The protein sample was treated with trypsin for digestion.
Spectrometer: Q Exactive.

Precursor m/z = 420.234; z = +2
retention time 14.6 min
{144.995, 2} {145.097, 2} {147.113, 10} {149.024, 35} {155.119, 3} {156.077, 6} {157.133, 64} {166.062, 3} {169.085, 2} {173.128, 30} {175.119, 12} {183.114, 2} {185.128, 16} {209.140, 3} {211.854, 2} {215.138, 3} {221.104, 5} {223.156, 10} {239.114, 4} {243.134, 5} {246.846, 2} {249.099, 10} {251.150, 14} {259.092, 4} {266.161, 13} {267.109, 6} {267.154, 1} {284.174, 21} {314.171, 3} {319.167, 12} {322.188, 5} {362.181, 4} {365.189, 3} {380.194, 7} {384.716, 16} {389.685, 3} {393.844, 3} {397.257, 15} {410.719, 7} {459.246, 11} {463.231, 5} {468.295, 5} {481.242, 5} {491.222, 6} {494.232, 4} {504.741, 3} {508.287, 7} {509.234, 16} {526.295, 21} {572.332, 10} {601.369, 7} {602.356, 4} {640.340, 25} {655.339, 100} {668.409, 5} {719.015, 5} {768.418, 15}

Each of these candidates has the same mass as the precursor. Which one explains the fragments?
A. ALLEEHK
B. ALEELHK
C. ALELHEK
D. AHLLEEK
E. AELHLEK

Option B: ALEELHK.

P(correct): 0.98
Annotated peaks: y5 = 655.34 | a2 = 157.13 | y2 = 284.17 | y4 = 526.30 | b2 = 185.13 | y6++ = 384.72 | internal EELH = 509.23 | y6 = 768.42 | y3 = 397.26 | internal LH = 251.15 | y2-H2O = 266.16 | y5-H2O++ = 319.17 | internal LH-CO = 223.16 | y1 = 147.11 | y4-H2O = 508.29 | internal ELH = 380.19 | internal LE = 243.13 | internal ELH-H2O = 362.18 | internal EE = 259.09 | b3 = 314.17 | internal LE-CO = 215.14